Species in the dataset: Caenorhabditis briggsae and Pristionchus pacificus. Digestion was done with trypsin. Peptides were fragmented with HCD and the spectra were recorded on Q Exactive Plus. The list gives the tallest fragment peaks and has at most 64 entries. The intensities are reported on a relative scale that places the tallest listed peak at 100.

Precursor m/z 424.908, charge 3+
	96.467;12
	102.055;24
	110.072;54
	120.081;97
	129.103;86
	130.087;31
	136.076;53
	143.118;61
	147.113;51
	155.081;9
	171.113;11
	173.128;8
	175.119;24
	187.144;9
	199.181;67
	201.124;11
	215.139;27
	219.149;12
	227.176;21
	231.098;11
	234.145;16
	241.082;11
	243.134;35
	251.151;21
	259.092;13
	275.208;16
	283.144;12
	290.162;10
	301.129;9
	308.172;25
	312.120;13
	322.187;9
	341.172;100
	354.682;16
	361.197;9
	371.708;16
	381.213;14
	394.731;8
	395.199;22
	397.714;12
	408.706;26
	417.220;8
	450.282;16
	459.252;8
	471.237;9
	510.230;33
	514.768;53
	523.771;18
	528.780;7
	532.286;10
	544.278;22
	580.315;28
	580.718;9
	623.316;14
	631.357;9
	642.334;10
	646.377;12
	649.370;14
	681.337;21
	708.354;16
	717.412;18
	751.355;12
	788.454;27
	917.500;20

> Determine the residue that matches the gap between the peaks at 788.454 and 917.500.
The peaks are 129.046 apart, matching glutamate (E) with residue mass 129.043.

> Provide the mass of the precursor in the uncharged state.
Multiplying (m/z − 1.00728) by 3 gives a neutral mass of 1271.702 Da.

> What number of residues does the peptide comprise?
Number of residues: 11.

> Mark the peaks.
- y1, 147.113
- y2, 275.208
- y5, 646.377
- y6, 717.412
- y7, 788.454
- y7²⁺, 394.731
- y8, 917.500
- y8²⁺, 459.252
- y9²⁺, 523.771
- y10²⁺, 580.315
- b2, 227.176
- y1-H2O, 129.103
- y1-NH3, 130.087
- y9-H2O²⁺, 514.768
- a2, 199.181
- E immonium, 102.055

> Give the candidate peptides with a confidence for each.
{"ILEEAAEEIKK": 0.99}